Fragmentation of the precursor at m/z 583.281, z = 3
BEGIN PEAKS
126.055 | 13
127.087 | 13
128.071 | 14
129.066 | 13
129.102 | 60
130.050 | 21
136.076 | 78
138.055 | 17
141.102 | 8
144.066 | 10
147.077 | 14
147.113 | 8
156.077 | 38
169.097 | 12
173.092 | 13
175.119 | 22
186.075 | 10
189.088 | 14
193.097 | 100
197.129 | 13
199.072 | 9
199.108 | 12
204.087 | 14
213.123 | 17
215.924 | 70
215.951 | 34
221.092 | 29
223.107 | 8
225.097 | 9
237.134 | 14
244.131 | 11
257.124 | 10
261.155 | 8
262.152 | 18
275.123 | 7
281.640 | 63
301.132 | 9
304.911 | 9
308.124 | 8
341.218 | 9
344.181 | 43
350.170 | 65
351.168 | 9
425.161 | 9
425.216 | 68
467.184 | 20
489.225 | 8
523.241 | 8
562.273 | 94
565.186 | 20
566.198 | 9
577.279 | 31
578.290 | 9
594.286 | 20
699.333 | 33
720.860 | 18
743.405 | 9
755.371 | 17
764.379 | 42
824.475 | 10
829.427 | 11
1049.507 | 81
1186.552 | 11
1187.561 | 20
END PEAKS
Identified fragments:
ion	m/z
y1	175.119
y2	262.152
y3	425.216
y4	562.273
y4²⁺	281.640
y5	699.333
y5²⁺	350.170
y9	1187.561
y9²⁺	594.286
y11²⁺	720.860
y12²⁺	764.379
b2	221.092
b3	308.124
b9	1049.507
b10	1186.552
y12-H2O²⁺	755.371
a2	193.097
prec-H2O³⁺	577.279
internal-HH	275.123
internal-HY	301.132
imm(Y)	136.076
Best match: GYSPRPIYDHHYSR
Probability correct: 99%
Chemical formula: C79H110N24O22
Share of listed intensity explained: 55%
Measured neutral mass: 1746.821 Da

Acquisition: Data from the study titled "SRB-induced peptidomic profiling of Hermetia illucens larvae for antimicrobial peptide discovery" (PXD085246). This one is from Hermetia illucens. Experimental condition: material: whole larvae; time: fifth-instar larvae, 24 h after challenge; treatment: untreated control; extract: 8 M urea lysate, ultrafiltration filtrate (peptides). Note that the peptides were measured with no protease digestion. MS instrument: Q Exactive HF-X | fragmentation: HCD.